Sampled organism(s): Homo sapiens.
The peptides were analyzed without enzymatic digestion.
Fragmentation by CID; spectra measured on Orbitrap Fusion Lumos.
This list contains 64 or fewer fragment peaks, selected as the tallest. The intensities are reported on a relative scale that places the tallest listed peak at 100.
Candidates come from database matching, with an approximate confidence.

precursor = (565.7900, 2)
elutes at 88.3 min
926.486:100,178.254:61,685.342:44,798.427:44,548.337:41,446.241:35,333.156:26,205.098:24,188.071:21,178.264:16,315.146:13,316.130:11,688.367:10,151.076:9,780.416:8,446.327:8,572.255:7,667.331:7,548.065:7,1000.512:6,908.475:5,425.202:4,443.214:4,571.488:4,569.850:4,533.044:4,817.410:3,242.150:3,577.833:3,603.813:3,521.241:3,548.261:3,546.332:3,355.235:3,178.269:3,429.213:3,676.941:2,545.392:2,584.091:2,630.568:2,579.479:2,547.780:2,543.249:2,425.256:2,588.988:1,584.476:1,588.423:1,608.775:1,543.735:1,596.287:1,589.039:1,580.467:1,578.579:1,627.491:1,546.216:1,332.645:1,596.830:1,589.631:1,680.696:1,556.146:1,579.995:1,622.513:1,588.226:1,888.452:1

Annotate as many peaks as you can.
y1 at 205.098 | internal LQ at 242.150 | y2-H2O at 315.146 | y2-NH3 at 316.130 | y2 at 333.156 | internal LLQ at 355.235 | b4-H2O at 425.202 | y3-NH3 at 429.213 | b4 at 443.214 | y3 at 446.241 | b5 at 572.255 | b6-H2O at 667.331 | b6 at 685.342 | y5 at 688.367 | b7-H2O at 780.416 | b7 at 798.427 | y6 at 817.410 | y7 at 888.452 | b8-H2O at 908.475 | b8 at 926.486

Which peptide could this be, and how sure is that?
ELAEELLQW - firm, 99%